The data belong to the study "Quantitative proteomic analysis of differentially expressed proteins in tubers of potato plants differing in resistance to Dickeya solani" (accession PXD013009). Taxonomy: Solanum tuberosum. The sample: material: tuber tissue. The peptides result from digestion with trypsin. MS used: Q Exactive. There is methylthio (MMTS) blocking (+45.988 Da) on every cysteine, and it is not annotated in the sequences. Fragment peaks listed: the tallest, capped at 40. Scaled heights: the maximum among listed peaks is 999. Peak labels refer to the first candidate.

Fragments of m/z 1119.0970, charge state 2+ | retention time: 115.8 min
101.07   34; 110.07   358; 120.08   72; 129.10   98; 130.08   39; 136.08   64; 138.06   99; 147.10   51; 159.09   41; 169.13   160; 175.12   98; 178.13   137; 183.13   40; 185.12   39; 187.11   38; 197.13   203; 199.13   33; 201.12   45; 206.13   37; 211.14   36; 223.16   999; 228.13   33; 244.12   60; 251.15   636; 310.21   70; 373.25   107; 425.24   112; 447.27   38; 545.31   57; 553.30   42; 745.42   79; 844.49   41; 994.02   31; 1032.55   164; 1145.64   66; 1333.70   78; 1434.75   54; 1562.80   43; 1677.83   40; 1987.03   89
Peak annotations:
ion	m/z
y1 +R	175.12
y3 +VV	373.25
y5 +GD	545.31
y7 +SI	745.42
y8 +V	844.49
y10 +GM	1032.55
y11 +I	1145.64
y13 +GM	1333.70
y14 +T	1434.75
y15 +Q	1562.80
y16 +D	1677.83
y19 +PVI	1987.03
y19++	994.02
b2 +HI	251.15
b4 +PV	447.27
a2	223.16
int PV	197.13
int PVID	425.24
int PVIDQ	553.30
imm H	110.07
Likeliest peptide: HIPVIDQTGMIGMVSIGDVVR
Confidence: secure
Calculated mass: 2236.1708 Da; Matched intensity: 73%; Bonds covered: 13 of 20; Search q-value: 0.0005; Protein match: CBS domain-containing protein (KY290_038323, A0ABQ7TYQ1); Neutral mass: 2236.179 Da